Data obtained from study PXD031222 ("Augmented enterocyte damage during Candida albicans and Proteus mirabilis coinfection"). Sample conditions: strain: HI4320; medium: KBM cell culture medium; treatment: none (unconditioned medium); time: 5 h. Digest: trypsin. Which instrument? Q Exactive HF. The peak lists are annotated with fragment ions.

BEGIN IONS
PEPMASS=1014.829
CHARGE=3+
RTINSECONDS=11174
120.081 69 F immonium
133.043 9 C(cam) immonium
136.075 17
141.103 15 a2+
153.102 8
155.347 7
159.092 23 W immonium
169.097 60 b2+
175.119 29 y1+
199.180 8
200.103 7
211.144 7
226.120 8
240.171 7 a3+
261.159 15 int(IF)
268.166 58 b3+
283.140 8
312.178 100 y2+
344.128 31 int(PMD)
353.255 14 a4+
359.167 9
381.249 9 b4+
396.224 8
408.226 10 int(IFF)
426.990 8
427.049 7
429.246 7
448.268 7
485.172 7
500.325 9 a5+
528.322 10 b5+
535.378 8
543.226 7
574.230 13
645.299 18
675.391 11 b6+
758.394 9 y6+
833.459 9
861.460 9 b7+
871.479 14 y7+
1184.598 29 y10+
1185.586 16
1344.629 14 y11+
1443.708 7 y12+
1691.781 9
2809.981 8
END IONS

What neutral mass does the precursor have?
3041.465 Da, from (m/z − 1.00728) × 3.

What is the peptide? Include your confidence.
PAVIFFWPMDFTFVC[Carbamidomethyl]PSELIAFDHR 99%

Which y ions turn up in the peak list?
y1, y2, y6, y7, y10, y11 and y12.

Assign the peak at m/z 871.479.
Ion y7+ is the peak at m/z 871.479: the last 7 residues (LIAFDHR), charge 1+.